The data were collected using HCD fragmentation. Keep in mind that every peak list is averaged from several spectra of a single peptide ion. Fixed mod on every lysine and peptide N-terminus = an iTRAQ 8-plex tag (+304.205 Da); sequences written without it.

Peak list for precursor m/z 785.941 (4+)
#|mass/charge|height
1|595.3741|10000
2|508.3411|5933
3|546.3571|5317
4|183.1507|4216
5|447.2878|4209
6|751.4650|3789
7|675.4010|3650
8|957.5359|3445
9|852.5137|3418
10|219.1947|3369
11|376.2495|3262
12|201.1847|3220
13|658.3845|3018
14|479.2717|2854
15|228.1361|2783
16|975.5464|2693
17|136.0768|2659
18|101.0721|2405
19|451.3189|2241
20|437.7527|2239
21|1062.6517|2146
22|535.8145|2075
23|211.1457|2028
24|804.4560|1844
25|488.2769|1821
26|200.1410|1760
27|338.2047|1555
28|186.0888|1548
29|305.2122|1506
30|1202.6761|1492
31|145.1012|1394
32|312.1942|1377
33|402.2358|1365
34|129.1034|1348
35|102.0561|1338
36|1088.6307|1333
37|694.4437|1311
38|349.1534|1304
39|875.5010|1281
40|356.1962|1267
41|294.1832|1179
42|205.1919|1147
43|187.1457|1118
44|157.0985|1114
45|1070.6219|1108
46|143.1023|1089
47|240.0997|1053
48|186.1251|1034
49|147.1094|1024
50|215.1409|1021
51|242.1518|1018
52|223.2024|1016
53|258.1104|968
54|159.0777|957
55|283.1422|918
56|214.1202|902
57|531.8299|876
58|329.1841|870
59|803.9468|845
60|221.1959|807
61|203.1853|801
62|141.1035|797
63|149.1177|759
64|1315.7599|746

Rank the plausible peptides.
AAVEQATINLQYANVTSPITGVSGK
Confidence: very high, 99%

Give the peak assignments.
- imm Q, 101.0721
- imm E, 102.0561
- int GV-CO, 129.1034
- imm Y, 136.0768
- int GV, 157.0985
- int TG, 159.0777
- int PI-CO, 183.1507
- int AN, 186.0888
- int NV-CO, 186.1251
- int TI-CO, 187.1457
- int IN-CO, 200.1410
- int PI, 211.1457
- int NV, 214.1202
- int TI, 215.1409
- int IN, 228.1361
- int EQ-H2O, 240.0997
- int LQ, 242.1518
- int EQ, 258.1104
- int PIT-H2O, 294.1832
- whole tag, 305.2122
- int PIT, 312.1942
- int TIN, 329.1841
- int YAN, 349.1534
- int NLQ, 356.1962
- b1, 376.2495
- b2, 447.2878
- y1, 451.3189
- y2, 508.3411
- y8(2+), 531.8299
- b3, 546.3571
- y3, 595.3741
- b4, 675.4010
- y4, 694.4437
- y5, 751.4650
- y6, 852.5137
- b7-H2O, 957.5359
- b7, 975.5464
- y8, 1062.6517
- b8-H2O, 1070.6219
- b8, 1088.6307
- b9, 1202.6761
- b10, 1315.7599

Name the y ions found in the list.
y1, y2, y3, y4, y5, y6 and y8.

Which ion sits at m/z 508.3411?
Peak at m/z 508.3411, assigned y2: the last 2 residues (GK), charge 1+.

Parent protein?
Multidrug resistance protein MdtE (mdtE, P37636), residues 158 to 182.

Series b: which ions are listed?
b1, b2, b3, b4, b7, b8, b9 and b10.